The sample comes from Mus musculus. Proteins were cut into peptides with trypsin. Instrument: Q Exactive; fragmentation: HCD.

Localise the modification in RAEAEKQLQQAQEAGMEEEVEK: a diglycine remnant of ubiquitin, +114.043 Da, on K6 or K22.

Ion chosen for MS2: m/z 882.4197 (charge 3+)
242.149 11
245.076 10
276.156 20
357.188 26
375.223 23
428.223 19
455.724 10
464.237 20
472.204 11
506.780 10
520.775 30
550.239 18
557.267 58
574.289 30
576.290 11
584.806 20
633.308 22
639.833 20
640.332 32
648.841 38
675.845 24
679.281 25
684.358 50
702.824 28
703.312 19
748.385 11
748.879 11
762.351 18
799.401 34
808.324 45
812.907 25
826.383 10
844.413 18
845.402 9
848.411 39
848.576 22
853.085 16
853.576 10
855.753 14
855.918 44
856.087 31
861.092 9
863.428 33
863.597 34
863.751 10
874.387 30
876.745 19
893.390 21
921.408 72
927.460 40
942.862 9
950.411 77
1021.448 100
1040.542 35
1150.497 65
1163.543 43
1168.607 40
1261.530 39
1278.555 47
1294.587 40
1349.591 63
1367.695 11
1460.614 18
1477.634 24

The modification is placed on K6, which gives RAEAEK[+114.0429]QLQQAQEAGMEEEVEK. The observation of y8 at 950.411, y9 at 1021.448 and y10 at 1150.497 is consistent with K6 and inconsistent with K22.

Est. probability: 99%
Explained peaks: y2 (276.156) | y3 (375.223) | y5 (633.308) | y6 (762.351) | y7 (893.390) | y8 (950.411) | y9 (1021.448) | y10 (1150.497) | y11 (1278.555) | y12 (1349.591) | y13 (1477.634) | b3 (357.188) | b4 (428.223) | b5 (557.267) | b6 (799.401) | b7 (927.460) | b7^2 (464.237) | b8 (1040.542) | b8^2 (520.775) | b9 (1168.607) | b9^2 (584.806) | b10^2 (648.841) | b11 (1367.695) | b11^2 (684.358) | b12^2 (748.385) | b13^2 (812.907) | b14^2 (848.411) | y11-17 (1261.530) | y13-17 (1460.614) | b7-17^2 (455.724) | b9-17^2 (576.290) | b10-18^2 (639.833) | b10-17^2 (640.332) | b11-17^2 (675.845) | precursor-17^3 (876.745) | int. QL (242.149)